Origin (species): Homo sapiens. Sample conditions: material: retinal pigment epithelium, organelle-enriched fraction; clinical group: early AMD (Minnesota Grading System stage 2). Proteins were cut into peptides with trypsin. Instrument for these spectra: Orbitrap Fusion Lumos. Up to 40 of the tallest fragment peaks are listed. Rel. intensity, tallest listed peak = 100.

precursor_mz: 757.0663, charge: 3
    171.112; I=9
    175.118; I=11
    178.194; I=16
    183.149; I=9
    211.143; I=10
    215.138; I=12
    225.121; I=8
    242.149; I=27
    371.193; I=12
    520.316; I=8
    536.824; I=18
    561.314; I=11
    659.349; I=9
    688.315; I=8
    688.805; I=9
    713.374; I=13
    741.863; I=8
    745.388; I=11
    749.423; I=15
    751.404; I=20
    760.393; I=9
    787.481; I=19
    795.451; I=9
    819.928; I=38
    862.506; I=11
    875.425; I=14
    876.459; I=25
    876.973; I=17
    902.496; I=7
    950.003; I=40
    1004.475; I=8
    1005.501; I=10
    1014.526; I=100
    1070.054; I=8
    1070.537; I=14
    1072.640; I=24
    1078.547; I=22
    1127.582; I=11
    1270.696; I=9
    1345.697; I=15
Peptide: IQEFIHRPSMQDLLWVTR, confident, 99%
Mods: none | Formula: C103H161N29O27S | Calculated mass: 2268.1837 Da | Order not fixed by the main ion series: P8-Q11, W15-T17
Ion assignments: y16 2+ at 1014.526 | y15 2+ at 950.003 | y13 2+ at 819.928 | b2 at 242.149 | y14 2+ at 876.459 | y17 2+ at 1078.547 | y12 2+ at 751.404 | y6 at 787.481 | y11 at 1345.697 | b3 at 371.193 | y1 at 175.118 | y4 at 561.314 | b2-NH3 at 225.121 | b12 2+ at 741.863 | y17-NH3 2+ at 1070.054 | y7 at 902.496